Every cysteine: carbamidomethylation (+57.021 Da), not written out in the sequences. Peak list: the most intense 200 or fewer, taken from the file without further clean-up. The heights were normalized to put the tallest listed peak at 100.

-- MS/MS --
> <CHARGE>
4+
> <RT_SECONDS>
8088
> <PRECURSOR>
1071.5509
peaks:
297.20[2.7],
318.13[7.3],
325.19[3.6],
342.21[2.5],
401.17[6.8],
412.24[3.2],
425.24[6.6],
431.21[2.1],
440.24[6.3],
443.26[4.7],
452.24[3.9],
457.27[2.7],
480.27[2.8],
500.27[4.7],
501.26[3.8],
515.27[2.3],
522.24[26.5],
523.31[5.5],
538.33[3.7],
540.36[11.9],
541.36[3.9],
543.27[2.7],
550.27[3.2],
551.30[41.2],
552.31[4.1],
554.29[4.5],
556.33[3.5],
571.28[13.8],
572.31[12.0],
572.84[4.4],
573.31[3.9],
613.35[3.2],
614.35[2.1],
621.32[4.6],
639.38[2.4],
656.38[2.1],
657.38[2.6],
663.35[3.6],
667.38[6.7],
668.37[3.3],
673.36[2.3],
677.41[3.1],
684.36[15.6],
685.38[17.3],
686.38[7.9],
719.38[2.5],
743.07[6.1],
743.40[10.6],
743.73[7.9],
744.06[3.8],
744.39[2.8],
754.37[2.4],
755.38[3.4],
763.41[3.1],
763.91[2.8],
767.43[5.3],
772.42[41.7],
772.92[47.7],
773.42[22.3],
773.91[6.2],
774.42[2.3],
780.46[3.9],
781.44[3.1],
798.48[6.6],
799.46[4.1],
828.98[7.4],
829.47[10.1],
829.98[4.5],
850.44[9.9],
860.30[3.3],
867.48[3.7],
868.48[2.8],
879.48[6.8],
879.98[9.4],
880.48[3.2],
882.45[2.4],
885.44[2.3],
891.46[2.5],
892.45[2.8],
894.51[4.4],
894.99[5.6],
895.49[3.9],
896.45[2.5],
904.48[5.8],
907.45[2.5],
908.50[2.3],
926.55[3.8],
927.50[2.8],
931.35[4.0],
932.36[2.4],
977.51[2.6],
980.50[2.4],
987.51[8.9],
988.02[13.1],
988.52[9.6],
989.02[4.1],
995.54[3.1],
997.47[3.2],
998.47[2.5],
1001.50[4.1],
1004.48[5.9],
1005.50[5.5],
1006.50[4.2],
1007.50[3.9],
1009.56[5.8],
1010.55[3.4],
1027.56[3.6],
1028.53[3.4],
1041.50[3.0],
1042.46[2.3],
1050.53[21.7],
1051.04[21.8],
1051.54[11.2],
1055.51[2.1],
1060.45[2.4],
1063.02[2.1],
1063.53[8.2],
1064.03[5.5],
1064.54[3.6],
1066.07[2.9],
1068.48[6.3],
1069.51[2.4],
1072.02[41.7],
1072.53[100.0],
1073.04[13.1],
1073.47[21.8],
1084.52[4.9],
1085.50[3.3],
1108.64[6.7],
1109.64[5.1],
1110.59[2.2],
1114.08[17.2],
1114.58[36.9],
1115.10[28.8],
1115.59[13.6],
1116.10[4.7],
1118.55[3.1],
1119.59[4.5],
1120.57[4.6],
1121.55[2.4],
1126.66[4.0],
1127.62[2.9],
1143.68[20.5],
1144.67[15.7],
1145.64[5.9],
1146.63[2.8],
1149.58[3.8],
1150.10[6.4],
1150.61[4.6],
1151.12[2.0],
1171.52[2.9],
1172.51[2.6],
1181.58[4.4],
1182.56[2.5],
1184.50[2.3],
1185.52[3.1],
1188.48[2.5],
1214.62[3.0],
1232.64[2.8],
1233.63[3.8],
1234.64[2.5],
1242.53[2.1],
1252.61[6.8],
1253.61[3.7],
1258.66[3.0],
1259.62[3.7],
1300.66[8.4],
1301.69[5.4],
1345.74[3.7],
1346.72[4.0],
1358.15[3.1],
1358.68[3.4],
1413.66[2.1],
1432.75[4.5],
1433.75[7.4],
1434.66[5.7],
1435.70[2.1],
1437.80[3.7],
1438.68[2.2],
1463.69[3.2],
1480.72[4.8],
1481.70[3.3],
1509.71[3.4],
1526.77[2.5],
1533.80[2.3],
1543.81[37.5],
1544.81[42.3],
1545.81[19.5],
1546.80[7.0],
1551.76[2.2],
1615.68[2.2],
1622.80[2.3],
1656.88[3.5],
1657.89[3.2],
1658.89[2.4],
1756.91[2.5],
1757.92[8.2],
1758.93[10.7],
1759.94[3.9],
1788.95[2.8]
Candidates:
* LDLTLEIQTVGEQENGDEAPGVWMIPTSDPAAN[+0.9840]LHPAKPK | 55%
Labelled peaks: 297.20 internal PAK, 325.19 internal APGV, 342.21 b3, 401.17 internal PTSD, 425.24 b4-H2O, 431.21 internal WMI, 440.24 internal PGVW, 443.26 b4, 457.27 internal LTLE, 480.27 y9-NH3(2+), 538.33 b5-H2O, 540.36 y5, 541.36 y5+i, 556.33 b5, 571.28 internal PGVWM, 667.38 b6-H2O, 677.41 y6, 684.36 internal PGVWMI, 685.38 b6, 686.38 b6+i, 743.40 y21(3+), 743.73 y21(3+)+i, 744.06 y21(3+)+2i, 772.92 y15(2+), 773.42 y15(2+)+i, 780.46 b7-H2O, 798.48 b7, 829.47 y16(2+), 894.99 y17(2+), 895.49 y17(2+)+i, 908.50 b8-H2O, 926.55 b8, 988.02 y18(2+), 988.52 y18(2+)+i, 989.02 y18(2+)+2i, 1009.56 b9-H2O, 1010.55 b9-NH3, 1027.56 b9, 1028.53 y19-H2O(2+), 1066.07 y20(2+), 1108.64 b10-H2O, 1109.64 b10-H2O+i, 1114.58 y21(2+), 1126.66 b10, 1127.62 y11-NH3, 1144.67 y11, 1150.10 y22(2+), 1150.61 y22(2+)+i, 1151.12 y22(2+)+2i, 1214.62 y23(2+), 1300.66 y25(2+), 1346.72 y13, 1544.81 y15, 1545.81 y15+i, 1546.80 y15+2i, 1788.95 y17

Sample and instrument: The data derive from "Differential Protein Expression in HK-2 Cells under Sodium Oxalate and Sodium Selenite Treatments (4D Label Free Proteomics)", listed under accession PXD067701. The sample was obtained from Homo sapiens. Digestion enzyme: trypsin. Data were collected with HCD fragmentation on Q Exactive.